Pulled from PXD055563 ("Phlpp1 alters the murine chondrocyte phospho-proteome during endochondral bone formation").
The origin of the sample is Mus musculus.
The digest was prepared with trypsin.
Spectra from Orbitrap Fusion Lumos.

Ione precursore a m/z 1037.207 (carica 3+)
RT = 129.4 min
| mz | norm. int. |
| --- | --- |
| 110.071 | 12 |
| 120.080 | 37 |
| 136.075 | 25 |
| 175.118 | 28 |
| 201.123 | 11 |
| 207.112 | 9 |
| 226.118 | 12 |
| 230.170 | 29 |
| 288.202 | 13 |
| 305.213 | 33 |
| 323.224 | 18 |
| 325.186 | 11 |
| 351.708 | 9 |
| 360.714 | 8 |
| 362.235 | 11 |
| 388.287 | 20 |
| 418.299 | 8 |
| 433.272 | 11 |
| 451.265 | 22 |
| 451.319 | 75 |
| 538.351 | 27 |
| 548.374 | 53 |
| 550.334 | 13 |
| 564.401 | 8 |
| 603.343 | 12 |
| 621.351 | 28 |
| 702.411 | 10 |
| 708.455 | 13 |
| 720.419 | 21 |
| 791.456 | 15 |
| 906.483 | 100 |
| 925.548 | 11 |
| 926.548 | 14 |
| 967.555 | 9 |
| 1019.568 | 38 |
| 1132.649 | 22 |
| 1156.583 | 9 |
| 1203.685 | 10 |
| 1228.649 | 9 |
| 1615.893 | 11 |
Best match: (tmtpro)-QTSVADLLASFNDQSTSDYLVVYLR, probability 99%
Mods: a TMTpro tag on the N-terminus
Calculated monoisotopic mass: 3108.5940 Da
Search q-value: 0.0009
From protein: Ubiquitin thioesterase OTUB1 (Otub1, Q7TQI3)
Assigned peaks:
175.118: y_1
288.202: y_2
451.265: y_3
550.334: y_4
925.548: y_7
1228.649: y_10
433.272: b_1
621.351: b_3
720.419: b_4
791.456: b_5
906.483: b_6
1019.568: b_7
1132.649: b_8
1203.685: b_9
603.343: b_3-H2O
702.411: b_4-H2O
120.080: immonium F
136.075: immonium Y
305.213: tag ion